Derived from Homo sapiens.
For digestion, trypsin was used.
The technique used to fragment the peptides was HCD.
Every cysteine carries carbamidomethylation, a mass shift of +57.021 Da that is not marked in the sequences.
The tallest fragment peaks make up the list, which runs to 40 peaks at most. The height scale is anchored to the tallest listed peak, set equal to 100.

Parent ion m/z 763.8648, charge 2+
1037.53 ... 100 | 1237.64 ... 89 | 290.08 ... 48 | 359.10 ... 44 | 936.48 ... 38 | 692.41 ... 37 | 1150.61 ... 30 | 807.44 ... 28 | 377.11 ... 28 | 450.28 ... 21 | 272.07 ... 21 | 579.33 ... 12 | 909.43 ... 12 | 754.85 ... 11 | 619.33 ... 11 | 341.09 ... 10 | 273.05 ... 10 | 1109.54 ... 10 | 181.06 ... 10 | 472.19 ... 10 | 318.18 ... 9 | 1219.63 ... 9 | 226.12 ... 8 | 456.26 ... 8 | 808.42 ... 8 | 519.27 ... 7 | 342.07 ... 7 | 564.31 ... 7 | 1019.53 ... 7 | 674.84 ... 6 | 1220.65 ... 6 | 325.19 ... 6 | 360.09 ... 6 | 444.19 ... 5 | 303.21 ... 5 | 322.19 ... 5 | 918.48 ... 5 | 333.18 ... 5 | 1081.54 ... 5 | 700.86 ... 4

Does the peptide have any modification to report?
Yes, it is modified: deamidation on Q2.

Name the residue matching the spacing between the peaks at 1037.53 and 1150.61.
Difference 113.08, in line with leucine or isoleucine (L/I) (residue mass 113.08).

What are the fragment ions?
303.21: y2, 450.28: y3, 579.33: y4, 692.41: y5, 807.44: y6, 936.48: y7, 1037.53: y8, 519.27: y8 2+, 1150.61: y9, 1237.64: y10, 619.33: y10 2+, 290.08: b2, 377.11: b3, 1219.63: y10-H2O, 674.84: y11-H2O 2+, 272.07: b2-H2O, 273.05: b2-NH3, 359.10: b3-H2O, 360.09: b3-NH3, 472.19: b4-H2O, 754.85: p-H2O 2+

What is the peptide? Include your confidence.
CQ(deam)SLTEDLEFRK (almost certain)

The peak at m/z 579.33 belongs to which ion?
For m/z 579.33, the assignment is y4: the last 4 residues (EFRK), charge 1+.

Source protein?
Lamin-B1 (LMNB1, P20700), residues 198 to 209.

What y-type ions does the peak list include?
y2, y3, y4, y5, y6, y7, y8, y9 and y10.

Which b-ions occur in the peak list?
b2 and b3.